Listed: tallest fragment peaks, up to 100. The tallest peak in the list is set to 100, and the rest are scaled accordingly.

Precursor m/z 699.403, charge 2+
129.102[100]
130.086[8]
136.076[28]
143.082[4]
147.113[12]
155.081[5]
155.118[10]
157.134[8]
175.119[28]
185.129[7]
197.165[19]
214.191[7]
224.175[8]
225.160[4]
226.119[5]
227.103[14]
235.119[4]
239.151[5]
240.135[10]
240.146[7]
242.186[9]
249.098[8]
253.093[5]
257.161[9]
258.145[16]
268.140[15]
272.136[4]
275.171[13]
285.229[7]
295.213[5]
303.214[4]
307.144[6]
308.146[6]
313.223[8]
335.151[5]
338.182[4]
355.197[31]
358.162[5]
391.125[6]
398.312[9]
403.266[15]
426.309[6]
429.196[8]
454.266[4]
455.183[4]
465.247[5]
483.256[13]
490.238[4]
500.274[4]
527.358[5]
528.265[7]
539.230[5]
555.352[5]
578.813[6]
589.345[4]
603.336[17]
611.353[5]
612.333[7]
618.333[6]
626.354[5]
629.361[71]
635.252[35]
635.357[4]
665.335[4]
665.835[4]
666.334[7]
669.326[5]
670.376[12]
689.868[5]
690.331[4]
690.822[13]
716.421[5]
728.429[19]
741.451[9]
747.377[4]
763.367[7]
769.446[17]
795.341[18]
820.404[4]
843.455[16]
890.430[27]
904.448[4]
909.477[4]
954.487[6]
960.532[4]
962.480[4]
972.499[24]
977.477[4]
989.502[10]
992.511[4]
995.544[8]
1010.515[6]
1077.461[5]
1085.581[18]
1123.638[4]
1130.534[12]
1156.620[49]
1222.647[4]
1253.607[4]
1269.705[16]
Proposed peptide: KIALEDVPEKQK (prob. 0.99)
Elemental formula: C62H108N16O20; Backbone bonds with an ion: 10 of 11; Protein's organism: Homo sapiens
Annotation: 129.102 is y1-H2O, 130.086 is y1-NH3, 147.113 is y1, 214.191 is a2, 224.175 is b2-H2O, 225.160 is b2-NH3, 242.186 is b2, 257.161 is y2-H2O, 258.145 is y2-NH3, 275.171 is y2, 285.229 is a3, 295.213 is b3-H2O, 313.223 is b3, 355.197 is internal PEK, 358.162 is internal LED, 398.312 is a4, 403.266 is y3, 426.309 is b4, 429.196 is internal ALED, 454.266 is internal VPEK, 483.256 is internal PEKQ, 527.358 is a5, 555.352 is b5, 578.813 is y10^2, 611.353 is y5-H2O, 612.333 is y5-NH3, 626.354 is b11^2, 629.361 is y5, 635.357 is y11^2, 670.376 is b6, 728.429 is y6, 741.451 is a7, 769.446 is b7, 843.455 is y7, 954.487 is y8-H2O, 972.499 is y8, 995.544 is b9, 1085.581 is y9, 1123.638 is b10, 1156.620 is y10, 1269.705 is y11

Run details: Material from Homo sapiens was analysed. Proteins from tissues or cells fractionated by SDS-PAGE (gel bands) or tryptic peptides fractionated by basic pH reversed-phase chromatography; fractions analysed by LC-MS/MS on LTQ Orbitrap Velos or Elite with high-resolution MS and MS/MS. The sample: clinical group: histologically normal; time: fetal; material: heart; extract: basic reversed-phase peptide fractionation; method: basic reversed-phase fractionation, LTQ Orbitrap Elite; fraction: 10. Enzyme: trypsin. Fragmentation was carried out by HCD.